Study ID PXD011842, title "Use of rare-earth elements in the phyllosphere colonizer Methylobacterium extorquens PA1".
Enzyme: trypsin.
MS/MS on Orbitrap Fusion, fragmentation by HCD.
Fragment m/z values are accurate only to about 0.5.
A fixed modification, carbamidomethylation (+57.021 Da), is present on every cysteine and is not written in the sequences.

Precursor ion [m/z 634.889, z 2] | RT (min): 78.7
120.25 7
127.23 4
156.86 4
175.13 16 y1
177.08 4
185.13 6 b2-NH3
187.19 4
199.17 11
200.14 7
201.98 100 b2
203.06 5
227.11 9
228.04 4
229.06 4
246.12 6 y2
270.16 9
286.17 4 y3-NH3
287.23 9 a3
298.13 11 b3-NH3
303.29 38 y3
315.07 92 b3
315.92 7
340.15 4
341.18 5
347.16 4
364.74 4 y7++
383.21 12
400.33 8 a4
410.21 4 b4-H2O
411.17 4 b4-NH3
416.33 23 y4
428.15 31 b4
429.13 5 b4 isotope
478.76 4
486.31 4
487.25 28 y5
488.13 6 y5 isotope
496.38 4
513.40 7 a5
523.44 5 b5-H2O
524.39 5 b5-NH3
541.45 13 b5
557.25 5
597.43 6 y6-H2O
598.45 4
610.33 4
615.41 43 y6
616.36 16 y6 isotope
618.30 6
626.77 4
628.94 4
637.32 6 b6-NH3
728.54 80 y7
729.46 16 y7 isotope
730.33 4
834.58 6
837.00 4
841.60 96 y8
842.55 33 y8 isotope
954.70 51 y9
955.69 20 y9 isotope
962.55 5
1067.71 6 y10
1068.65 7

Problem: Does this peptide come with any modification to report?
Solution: No, none.

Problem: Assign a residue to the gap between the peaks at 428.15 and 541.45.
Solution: The step is 113.30; leucine or isoleucine (L/I) has residue mass 113.08 and matches it.

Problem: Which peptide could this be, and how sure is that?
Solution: SNIILLQALGAR
Assignment confidence: 99%